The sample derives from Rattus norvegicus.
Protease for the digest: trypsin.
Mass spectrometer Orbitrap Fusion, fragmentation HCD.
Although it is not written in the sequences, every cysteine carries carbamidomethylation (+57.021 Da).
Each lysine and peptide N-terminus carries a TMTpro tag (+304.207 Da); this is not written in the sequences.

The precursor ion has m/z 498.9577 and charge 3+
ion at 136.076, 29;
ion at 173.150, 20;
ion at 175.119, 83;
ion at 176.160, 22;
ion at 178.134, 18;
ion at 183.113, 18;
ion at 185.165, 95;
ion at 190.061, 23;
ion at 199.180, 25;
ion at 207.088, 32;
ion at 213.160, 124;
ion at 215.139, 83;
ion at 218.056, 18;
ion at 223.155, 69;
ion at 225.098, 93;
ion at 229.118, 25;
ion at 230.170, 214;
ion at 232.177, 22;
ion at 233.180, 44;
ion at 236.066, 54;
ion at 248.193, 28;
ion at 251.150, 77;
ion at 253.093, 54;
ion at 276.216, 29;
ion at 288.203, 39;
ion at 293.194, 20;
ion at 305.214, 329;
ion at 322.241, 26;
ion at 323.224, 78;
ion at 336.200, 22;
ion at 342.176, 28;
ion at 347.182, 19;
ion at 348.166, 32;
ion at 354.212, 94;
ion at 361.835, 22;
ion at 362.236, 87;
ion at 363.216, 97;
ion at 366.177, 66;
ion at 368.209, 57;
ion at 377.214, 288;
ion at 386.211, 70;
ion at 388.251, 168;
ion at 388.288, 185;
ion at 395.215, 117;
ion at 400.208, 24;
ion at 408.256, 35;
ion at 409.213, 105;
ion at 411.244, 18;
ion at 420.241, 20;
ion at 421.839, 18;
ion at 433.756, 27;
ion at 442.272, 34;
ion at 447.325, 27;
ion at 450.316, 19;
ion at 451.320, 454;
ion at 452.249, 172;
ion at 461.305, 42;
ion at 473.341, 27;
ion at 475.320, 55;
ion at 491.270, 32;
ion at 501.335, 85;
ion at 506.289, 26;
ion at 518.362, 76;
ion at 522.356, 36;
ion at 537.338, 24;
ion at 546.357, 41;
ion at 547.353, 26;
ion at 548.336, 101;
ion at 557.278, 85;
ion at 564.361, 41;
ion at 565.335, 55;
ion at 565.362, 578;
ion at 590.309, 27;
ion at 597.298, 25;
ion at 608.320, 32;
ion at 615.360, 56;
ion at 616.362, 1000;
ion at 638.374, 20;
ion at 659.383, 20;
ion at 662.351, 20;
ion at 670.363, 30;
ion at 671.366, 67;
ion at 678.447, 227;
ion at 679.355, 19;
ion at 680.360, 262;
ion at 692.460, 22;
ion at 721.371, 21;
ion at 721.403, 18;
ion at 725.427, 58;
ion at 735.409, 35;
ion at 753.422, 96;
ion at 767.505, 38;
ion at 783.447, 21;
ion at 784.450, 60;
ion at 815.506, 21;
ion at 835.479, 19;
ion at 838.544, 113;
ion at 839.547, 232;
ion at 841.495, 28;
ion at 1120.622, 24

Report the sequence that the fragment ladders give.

Precursor: m/z 498.9577; charge: 3+; neutral mass: 1493.851 Da.

The y-ion series, read from the C-terminus, with a start of 19.018 (water plus a proton):
y1 451.320: +432.302 = K(+304.21)
y2 565.362: +114.042 = N
y3 678.447: +113.085 = L/I
y4 815.506: +137.059 = H
Difference between MH+ and the last y ion: 679.35 = a gap, not read here

The b series goes from the N-terminus, and its starting value is a proton (1.007):
b1 452.249: +451.242 = M(+15.99) with the terminal +304.21
b2 565.335: +113.086 = L/I
b3 680.360: +115.025 = D

The matched peptide reads M(ox)LDHLNK and has a calculated mass of 1493.852 Da. The masses do not tell L from I, so that choice is not read from the ladders.

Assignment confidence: 99%
Peak identities: cleaved tag (305.214), int(LDH) (366.177), b4-H2O++ (400.208), y4++ (408.256), b4++ (409.213), y1 (451.320), b1 (452.249), b2-CH4SO (501.335), a2 (537.338), y2-H2O (547.353), y2-NH3 (548.336), b2 (565.335), y2 (565.362), b3-CH4SO (616.362), b3-H2O (662.351), y3 (678.447), b3 (680.360), b4-CH4SO (753.422), y4 (815.506)